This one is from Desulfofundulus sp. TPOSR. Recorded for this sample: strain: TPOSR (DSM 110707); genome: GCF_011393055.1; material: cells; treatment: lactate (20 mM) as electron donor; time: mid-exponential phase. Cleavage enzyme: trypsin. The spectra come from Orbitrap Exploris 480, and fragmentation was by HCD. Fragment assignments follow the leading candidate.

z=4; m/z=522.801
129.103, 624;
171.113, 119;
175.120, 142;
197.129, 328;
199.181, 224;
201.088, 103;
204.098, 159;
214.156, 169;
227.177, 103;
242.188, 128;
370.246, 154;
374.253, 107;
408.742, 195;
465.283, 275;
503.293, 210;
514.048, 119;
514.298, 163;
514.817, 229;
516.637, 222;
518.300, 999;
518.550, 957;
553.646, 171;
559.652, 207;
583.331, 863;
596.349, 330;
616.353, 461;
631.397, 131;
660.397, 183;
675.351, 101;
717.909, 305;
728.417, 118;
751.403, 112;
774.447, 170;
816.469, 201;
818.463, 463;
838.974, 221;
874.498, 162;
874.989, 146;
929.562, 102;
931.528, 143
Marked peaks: y1+ (175.120); y3+ (374.253); y4+ (503.293); y5+ (631.397); y7+ (816.469); y7++ (408.742); y8+ (929.562); y8++ (465.283); y9++ (514.817); y10++ (596.349); y11++ (660.397); y12++ (717.909); y13++ (774.447); y13+++ (516.637); y14++ (838.974); y14+++ (559.652); y15++ (874.498); y15+++ (583.331); y16+++ (616.353); b7-H2O+ (751.403); a2+ (214.156); prec-H2O++++ (518.300); prec-NH3++++ (518.550); int. VA (171.113); int. AE (201.088)
Candidates, best first:
1) QIVAELDKYVIGQKEAKR - near certain
Mods: none; Chemical formula: C93H158N26O28; Calculated monoisotopic mass: 2087.1739 Da; Explained intensity: 70%; From protein: ATP-dependent protease ATPase subunit HslU (hslU, A0A1M6EY39); Residues: 8-25; Order taken from the database: Q1-I2, G12-Q13, A16-K17